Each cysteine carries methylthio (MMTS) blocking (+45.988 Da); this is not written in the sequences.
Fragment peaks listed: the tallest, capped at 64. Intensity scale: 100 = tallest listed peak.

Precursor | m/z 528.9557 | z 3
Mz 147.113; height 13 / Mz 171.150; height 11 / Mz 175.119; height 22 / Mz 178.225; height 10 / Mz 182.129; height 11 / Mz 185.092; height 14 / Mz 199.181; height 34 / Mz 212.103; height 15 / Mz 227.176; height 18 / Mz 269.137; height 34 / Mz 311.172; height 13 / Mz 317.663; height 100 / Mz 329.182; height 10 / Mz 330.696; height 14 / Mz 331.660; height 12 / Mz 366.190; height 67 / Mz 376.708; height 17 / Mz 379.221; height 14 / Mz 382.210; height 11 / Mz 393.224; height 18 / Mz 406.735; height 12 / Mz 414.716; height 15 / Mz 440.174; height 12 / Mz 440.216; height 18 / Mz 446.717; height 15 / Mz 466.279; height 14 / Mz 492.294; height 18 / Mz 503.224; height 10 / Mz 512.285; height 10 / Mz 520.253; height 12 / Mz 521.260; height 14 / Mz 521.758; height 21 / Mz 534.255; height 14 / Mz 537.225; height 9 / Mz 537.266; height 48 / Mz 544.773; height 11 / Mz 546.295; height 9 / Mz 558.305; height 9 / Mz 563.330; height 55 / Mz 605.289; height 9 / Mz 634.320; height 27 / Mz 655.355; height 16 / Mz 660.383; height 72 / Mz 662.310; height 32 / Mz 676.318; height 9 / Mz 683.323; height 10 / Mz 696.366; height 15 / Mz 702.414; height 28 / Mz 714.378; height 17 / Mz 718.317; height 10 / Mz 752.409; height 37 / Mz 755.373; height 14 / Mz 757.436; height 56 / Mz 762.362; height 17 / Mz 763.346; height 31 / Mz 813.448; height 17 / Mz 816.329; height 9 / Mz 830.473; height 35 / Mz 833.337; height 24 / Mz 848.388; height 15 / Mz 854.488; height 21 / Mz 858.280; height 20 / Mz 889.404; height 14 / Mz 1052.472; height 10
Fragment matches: {"y(1)": 175.12, "b(2)": 185.09, "y(6)(2+)": 330.70, "y(7)(2+)": 379.22, "b(5)": 440.22, "y(4)": 466.28, "b(6)": 537.27, "y(5)": 563.33, "b(7)": 634.32, "y(6)": 660.38, "y(7)": 757.44, "y(8)": 854.49}
Ranked matches:
* SPSPAPPPPPPPPPPR | near certain
Elemental formula: C75H113N19O19
Calculated monoisotopic mass: 1583.8460 Da
Backbone bonds with an ion: 10 of 15
Taxon: Mus musculus
Measured neutral mass: 1583.845 Da
Residues the ladder does not order: S1-P2, S3-A5

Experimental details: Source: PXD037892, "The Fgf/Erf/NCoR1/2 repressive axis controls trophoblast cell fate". The biological source of the sample is Mus musculus. Experimental condition: strain: TSGFP trophoblast stem cell line; material: trophoblast stem cells; genotype: Tbl1x-3xFlag overexpression; treatment: PD0325901; dose: 3 µM; extract: anti-FLAG co-immunoprecipitation of nuclear extract, on-bead digest; method: Orbitrap Fusion Lumos. Proteins were cut into peptides with trypsin. The peptide ions were fragmented by HCD.